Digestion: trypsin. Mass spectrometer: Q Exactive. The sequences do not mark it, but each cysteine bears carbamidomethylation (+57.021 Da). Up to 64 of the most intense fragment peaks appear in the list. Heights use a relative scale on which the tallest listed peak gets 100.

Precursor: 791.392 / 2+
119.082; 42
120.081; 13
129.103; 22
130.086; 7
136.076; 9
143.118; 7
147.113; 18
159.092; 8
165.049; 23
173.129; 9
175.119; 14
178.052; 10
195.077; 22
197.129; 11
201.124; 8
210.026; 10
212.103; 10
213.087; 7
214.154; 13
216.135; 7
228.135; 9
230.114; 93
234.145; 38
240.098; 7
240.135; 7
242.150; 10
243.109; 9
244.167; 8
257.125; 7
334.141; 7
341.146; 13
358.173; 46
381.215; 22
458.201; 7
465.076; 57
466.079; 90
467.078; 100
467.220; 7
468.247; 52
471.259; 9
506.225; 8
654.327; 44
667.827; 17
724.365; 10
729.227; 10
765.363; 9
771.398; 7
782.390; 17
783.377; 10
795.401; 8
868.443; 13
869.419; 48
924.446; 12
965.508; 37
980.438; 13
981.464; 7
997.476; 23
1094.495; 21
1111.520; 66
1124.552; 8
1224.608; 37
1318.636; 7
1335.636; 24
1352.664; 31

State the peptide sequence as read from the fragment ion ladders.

Since the precursor at m/z 791.392 has charge 2+, its neutral mass is 1580.769 Da.

The y ions, taken from the C-terminus, build up from water plus a proton (19.018):
y1 147.113: +128.095 = K
y2 234.145: +87.032 = S
y3 381.215: +147.070 = F
y4 468.247: +87.032 = S
y5 654.327: +186.080 = W
y6 782.390: +128.063 = Q
y7 869.419: +87.029 = S
y8 997.476: +128.057 = Q
y9 1111.520: +114.044 = N
y10 1224.608: +113.088 = L/I
y11 1352.664: +128.056 = Q
How far from the last y ion to MH+? 229.11 = tentatively Q + T, order unknown

b series, reading in from the N-terminus, initial value a proton (1.007):
b2 230.114: +229.107 = tentatively Q + T, order unknown
b3 358.173: +128.059 = Q
b4 471.259: +113.086 = L/I

From these steps alone: <229.107>QLNQSQWSFSK. Each L may be isoleucine.

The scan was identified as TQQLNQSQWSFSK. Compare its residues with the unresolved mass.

TQ weighs 229.106, for the gap of 229.107.
The peptide's calculated mass is 1580.758 Da.

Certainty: 0.90
Interpreted peaks: y1 at 147.113 | y2 at 234.145 | y3 at 381.215 | y4 at 468.247 | y5 at 654.327 | y6 at 782.390 | y7 at 869.419 | y8 at 997.476 | y9 at 1111.520 | y10 at 1224.608 | y11 at 1352.664 | b2 at 230.114 | b3 at 358.173 | b4 at 471.259 | y1-18 at 129.103 | y1-17 at 130.086 | y2-18 at 216.135 | y6-17 at 765.363 | y9-17 at 1094.495 | y11-17 at 1335.636 | y11-18^2 at 667.827 | b2-18 at 212.103 | b2-17 at 213.087 | b3-17 at 341.146 | int. QL-28 at 214.154 | int. LN at 228.135 | int. QL at 242.150 | int. NQ at 243.109 | int. QQ at 257.125 | int. NQSQ at 458.201 | imm F at 120.081 | imm W at 159.092